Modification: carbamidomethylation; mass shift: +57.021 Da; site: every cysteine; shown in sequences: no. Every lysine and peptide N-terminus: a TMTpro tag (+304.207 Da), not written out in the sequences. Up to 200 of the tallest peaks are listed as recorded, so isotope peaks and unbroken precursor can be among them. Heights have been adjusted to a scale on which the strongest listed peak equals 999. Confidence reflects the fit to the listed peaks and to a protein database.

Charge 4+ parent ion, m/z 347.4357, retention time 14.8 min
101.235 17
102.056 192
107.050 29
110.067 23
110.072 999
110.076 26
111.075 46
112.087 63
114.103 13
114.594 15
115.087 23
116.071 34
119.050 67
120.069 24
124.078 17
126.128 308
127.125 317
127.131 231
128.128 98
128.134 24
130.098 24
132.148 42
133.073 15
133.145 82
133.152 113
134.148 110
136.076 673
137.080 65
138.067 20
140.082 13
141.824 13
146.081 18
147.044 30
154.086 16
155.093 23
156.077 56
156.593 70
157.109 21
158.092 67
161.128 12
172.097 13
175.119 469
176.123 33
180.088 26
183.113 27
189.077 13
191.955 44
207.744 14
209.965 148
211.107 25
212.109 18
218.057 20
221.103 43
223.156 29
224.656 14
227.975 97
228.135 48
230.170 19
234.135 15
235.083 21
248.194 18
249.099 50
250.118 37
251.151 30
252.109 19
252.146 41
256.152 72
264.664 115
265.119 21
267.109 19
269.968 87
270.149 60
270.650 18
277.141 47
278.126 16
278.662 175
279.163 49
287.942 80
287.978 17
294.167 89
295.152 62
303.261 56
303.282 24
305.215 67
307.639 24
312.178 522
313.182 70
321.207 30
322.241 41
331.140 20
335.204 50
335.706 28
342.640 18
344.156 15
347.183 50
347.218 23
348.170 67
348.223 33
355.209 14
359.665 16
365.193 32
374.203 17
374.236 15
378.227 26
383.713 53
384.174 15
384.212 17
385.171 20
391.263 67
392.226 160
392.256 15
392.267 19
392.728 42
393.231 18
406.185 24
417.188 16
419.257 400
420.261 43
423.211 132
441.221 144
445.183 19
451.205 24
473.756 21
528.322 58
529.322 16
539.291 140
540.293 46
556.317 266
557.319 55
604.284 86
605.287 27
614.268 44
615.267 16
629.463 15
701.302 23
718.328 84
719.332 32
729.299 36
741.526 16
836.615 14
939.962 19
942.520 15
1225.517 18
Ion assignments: 175.119 y1, 312.178 y2, 156.593 y2++, 441.221 y3, 604.284 y4, 718.328 y5, 359.665 y5++, 419.257 b1, 556.317 b2, 278.662 b2++, 335.204 b3++, 392.226 b4++, 473.756 b5++, 157.109 y1-H2O, 158.092 y1-NH3, 294.167 y2-H2O, 295.152 y2-NH3, 423.211 y3-H2O, 701.302 y5-NH3, 539.291 b2-NH3, 270.149 b2-NH3++, 383.713 b4-NH3++, 391.263 a1, 528.322 a2, 223.156 internal-HL-CO, 228.135 internal-LN, 249.099 internal-EH-H2O, 251.151 internal-HL, 267.109 internal-EH, 365.193 internal-HLN, 102.056 imm E, 110.072 imm H, 112.087 imm R-NH3, 136.076 imm Y, 305.215 tag ion, 126.128 reporter, 127.125 reporter, 127.131 reporter, 128.128 reporter, 128.134 reporter, 132.148 reporter, 133.145 reporter, 133.152 reporter, 134.148 reporter, 111.075 imm H iso1, 137.080 imm Y iso1, 176.123 y1 iso1, 270.650 b2-NH3++ iso1, 279.163 b2++ iso1, 313.182 y2 iso1, 335.706 b3++ iso1, 384.212 b4-NH3++ iso1, 392.267 a1 iso1, 392.728 b4++ iso1, 393.231 b4++ iso2, 420.261 b1 iso1, 529.322 a2 iso1, 540.293 b2-NH3 iso1, 557.319 b2 iso1, 605.287 y4 iso1, 719.332 y5 iso1
First choice: NHLNYEHR
Certainty: firm, 99%
Modifications: only the fixed ones | Calculated mass: 1385.7125 Da | Explained intensity: 75% | Bonds covered: 7 of 7 | Protein: DENN domain-containing protein 3 (DENND3, A2RUS2) | Position in protein: 375-382 | Residues whose order the peaks leave open: none

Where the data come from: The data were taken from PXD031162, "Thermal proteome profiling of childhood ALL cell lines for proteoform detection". The biological material was derived from Homo sapiens. Experimental condition: material: cells; health: childhood B cell precursor acute lymphoblastic leukemia; extract: soluble protein after heat treatment; fraction: 55. Proteins were subjected to digestion with trypsin. Acquisition details: instrument Q Exactive HF, fragmentation HCD.